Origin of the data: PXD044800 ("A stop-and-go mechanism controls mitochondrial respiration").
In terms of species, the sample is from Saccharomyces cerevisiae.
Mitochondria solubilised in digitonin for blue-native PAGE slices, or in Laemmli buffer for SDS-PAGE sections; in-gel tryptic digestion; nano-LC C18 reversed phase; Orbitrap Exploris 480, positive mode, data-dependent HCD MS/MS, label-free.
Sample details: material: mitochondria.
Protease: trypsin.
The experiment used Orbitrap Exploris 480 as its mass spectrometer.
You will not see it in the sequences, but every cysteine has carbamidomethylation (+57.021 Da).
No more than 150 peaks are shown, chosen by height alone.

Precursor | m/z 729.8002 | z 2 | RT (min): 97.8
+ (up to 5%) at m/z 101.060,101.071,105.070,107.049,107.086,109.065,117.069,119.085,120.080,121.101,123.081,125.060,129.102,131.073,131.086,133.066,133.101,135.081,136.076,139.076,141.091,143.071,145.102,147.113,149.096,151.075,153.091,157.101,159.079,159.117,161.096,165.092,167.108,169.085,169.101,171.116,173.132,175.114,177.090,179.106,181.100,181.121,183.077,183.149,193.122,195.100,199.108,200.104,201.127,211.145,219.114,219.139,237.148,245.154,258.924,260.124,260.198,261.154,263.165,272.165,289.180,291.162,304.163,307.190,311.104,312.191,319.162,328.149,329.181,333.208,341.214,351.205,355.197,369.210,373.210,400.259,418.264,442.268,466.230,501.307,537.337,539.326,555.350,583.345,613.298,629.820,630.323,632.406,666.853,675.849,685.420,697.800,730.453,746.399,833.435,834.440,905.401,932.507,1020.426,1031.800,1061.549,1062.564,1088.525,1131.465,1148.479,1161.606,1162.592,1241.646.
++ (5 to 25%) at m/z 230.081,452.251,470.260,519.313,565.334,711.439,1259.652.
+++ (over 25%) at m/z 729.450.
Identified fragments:
147.113: y1
319.162: y3
466.230: y4
613.298: y5
905.401: y7
1020.426: y8
1148.479: y9
311.104: b2
129.102: y1-H2O
1131.465: y9-NH3
697.800: precursor-CH4SO^2
101.071: imm. Q
120.080: imm. F
136.076: imm. Y
Ranking: {"YM[Oxidation]QDYEFFGDK": "good"}
Calculated monoisotopic mass: 1457.5809 Da; Intensity explained: 9%; Cleavages seen: 7 of 10; Protein match: Small ribosomal subunit protein uS15m (MRPS28, P21771); Position in protein: 251-261; Observed mass: 1457.586 Da